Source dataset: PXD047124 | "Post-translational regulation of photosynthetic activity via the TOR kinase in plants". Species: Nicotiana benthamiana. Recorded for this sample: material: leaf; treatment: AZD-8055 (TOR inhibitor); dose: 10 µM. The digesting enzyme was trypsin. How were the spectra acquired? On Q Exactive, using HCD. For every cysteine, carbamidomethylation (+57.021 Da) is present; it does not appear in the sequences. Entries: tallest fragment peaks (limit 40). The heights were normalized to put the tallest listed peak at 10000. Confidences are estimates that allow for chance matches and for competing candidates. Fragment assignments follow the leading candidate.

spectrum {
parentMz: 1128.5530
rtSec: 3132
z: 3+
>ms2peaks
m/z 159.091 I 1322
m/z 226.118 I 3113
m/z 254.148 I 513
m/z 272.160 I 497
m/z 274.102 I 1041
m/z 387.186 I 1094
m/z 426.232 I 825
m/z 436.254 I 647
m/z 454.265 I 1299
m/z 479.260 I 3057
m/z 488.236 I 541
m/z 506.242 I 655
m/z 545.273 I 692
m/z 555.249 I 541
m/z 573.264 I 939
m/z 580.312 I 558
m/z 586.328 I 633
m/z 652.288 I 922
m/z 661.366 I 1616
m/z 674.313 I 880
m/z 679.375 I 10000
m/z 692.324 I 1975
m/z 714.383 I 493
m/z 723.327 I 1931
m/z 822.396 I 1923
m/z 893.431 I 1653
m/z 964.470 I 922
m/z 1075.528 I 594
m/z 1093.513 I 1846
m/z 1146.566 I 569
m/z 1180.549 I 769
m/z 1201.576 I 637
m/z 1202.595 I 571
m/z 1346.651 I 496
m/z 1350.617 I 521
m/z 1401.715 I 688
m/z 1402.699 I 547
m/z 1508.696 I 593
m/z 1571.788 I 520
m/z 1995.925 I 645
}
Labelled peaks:
  506.242 y5
  692.324 y6 +W
  426.232 b4
  580.312 b6 +PG
  679.375 b7 +V
  1202.595 b12
  1401.715 b15 +GAA
  1571.788 b17 +VA
  272.160 y3-H2O
  387.186 y4-H2O
  488.236 y5-H2O
  674.313 y6-H2O
  661.366 b7-H2O
  226.118 int PQ
  254.148 int PGV
  274.102 int TDG
  479.260 int PQPGV
  159.091 Imm-W
Peptide call: VTPQPGVPPEEAGAAVAAESSTGTWTTVWTDGLT
Match probability: 60%
Next best: none